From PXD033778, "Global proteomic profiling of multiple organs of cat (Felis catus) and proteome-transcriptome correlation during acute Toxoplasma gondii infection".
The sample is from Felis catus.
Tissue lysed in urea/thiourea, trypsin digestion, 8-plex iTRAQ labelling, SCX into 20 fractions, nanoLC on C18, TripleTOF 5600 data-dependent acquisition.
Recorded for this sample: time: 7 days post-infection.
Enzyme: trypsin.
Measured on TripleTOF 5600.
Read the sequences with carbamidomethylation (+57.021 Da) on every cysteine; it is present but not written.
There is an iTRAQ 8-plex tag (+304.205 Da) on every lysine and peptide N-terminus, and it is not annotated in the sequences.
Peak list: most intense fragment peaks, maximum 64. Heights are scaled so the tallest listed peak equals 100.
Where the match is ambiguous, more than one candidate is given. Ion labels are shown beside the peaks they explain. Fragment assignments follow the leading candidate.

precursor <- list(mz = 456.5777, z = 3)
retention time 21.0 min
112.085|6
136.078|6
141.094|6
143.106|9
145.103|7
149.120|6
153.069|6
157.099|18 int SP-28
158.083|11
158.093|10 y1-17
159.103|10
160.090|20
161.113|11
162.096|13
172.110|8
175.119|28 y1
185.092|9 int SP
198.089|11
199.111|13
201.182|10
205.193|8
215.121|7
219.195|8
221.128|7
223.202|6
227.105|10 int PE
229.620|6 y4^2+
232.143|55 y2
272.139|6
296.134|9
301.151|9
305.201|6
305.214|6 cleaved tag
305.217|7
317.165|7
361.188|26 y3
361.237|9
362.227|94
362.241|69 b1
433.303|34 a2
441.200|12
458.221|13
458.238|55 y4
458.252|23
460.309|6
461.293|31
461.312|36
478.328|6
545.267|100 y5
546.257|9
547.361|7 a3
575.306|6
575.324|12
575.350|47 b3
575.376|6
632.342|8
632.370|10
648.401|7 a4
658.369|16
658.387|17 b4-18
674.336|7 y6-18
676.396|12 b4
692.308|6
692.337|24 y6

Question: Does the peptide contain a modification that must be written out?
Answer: No, none.

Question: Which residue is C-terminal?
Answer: Arginine, written R.

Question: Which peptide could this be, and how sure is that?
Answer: GVNTFSPEGR (confidence 0.99)

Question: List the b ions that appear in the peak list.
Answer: b1, b3 and b4.